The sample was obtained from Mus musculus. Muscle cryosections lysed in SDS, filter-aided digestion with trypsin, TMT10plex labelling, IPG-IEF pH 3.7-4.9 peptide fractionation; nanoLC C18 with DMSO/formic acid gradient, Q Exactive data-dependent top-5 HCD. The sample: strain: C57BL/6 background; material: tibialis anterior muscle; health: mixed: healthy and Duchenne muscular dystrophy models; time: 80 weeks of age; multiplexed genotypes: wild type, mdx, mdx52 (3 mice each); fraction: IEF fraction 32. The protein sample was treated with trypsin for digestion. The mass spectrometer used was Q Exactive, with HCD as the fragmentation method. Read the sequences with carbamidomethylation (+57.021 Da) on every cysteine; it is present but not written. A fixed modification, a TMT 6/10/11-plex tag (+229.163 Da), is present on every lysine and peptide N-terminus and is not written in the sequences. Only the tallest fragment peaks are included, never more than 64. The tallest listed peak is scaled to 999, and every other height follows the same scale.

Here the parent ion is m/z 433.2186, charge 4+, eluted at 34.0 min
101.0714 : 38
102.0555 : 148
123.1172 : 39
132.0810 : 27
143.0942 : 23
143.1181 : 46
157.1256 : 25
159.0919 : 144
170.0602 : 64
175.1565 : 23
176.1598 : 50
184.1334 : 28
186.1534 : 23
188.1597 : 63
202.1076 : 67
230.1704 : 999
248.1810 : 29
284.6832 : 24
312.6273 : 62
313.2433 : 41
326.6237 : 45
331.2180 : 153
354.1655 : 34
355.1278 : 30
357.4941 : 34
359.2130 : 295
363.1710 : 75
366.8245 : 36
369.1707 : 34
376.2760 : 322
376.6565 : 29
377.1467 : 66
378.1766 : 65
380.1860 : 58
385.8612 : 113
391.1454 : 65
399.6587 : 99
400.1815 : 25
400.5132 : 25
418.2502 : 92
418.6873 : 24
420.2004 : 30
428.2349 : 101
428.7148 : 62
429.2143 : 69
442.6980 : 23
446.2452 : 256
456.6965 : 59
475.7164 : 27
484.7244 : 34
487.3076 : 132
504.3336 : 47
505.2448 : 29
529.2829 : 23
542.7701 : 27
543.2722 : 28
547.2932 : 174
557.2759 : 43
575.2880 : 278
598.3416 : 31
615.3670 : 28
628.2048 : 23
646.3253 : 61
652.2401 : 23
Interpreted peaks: 376.28 y1 +K, 504.33 y2 +Q, 542.77 y6^2, 359.21 b1 +E, 446.25 b2 +S, 575.29 b3 +E, 646.33 b4 +A, 487.31 y2-17, 615.37 y3-17, 484.72 y5-17^2, 428.23 b2-18, 557.28 b3-18, 331.22 a1, 418.25 a2, 547.29 a3, 428.71 precursor-18^4, 101.07 imm Q, 102.06 imm E, 159.09 imm W, 230.17 intact tag, 543.27 y6^2 iso1
Peptide candidates:
  ESEAVEWQQK with a calcium ion in place of two protons (+37.947 Da) (unlocalised) [probable]
From protein: Moesin (Msn, P26041); Residues: 439-448; Measured neutral mass: 1728.845 Da